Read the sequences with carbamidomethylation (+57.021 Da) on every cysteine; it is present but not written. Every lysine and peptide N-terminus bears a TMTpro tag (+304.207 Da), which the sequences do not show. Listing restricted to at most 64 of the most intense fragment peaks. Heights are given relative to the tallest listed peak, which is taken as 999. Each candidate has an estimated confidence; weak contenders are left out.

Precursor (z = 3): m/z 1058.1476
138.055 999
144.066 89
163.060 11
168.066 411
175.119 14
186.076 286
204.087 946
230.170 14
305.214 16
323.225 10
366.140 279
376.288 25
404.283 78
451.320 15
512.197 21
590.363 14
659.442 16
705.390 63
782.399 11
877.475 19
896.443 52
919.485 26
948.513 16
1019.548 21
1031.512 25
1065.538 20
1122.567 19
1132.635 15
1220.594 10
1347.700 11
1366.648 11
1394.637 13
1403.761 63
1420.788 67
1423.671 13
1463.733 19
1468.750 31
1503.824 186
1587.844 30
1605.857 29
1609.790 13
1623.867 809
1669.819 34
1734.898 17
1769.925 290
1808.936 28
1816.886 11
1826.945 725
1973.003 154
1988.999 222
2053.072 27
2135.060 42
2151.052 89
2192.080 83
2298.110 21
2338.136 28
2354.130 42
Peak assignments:
175.119  y1
404.283  b1
590.363  b2
705.390  b3
877.475  b5
948.513  b6
1019.548  b7
1132.635  b8
376.288  a1
138.055  oxonium HexNAc fragment
144.066  oxonium HexNAc fragment
168.066  oxonium HexNAc-2H2O
186.076  oxonium HexNAc-H2O
204.087  oxonium HexNAc
366.140  oxonium HexHexNAc
1420.788  Y0
1623.867  Y1
1826.945  Y2
1988.999  Y3
2151.052  Y4
305.214  cleaved tag
Putative peptide: VWDTAAALNR, glycosylated (about 1752 Da of glycan, composition uncertain), probable, 90%
Observed mass: 3171.421 Da

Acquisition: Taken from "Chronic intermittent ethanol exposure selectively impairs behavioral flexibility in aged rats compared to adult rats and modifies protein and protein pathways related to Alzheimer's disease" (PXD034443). organism=Rattus norvegicus. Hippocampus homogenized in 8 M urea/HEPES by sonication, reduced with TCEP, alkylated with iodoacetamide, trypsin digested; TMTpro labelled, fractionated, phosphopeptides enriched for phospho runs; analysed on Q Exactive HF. Sample conditions: material: hippocampus; time: young adult (8 weeks old at start); tmt mix: ethanol gavage and water gavage rats; fraction: 3. Digestion enzyme: trypsin. Instrument of acquisition: Q Exactive HF.